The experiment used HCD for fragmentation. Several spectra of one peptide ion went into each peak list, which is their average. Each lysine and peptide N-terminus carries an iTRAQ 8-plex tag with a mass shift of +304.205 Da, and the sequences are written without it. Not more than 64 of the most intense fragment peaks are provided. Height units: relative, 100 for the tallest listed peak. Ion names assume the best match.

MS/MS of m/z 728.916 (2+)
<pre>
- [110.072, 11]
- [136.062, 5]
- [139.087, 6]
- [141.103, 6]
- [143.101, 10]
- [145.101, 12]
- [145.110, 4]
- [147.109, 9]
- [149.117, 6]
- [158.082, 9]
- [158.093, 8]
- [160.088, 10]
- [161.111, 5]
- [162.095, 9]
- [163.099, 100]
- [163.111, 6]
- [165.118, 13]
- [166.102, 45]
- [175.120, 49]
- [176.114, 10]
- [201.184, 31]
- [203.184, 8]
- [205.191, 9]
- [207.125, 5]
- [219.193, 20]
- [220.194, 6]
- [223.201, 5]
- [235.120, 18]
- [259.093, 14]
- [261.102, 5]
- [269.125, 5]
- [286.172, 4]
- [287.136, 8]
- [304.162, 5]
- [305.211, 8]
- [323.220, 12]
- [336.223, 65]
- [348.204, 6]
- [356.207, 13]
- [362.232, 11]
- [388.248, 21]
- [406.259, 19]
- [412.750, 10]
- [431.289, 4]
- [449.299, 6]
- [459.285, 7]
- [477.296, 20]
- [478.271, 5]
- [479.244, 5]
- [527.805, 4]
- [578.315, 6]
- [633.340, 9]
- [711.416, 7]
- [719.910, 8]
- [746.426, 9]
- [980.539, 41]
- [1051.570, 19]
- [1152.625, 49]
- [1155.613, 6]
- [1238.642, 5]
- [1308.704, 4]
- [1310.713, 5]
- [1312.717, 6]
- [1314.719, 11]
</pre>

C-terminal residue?
It is arginine (R).

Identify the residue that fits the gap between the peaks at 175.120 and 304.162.
The gap is 129.042, which matches glutamate (E), residue mass 129.043.

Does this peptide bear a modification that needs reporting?
No modification to report.

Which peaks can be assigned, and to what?
immonium H	110.072
y1-NH3	158.093
y1	175.120
y2-NH3	287.136
y2	304.162
cleaved tag	305.211
internal PHI	348.204
b1	406.259
b5 2+	412.750
a2	449.299
b2-H2O	459.285
b2	477.296
b6 2+	478.271
internal PHIM	479.244
b7 2+	527.805
internal PHIMV	578.315
y5	633.340
b4	711.416
precursor-H2O 2+	719.910
y6	746.426
y8	980.539
y9	1051.570

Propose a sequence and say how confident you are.
TAPHIMVVER
Match probability: 99%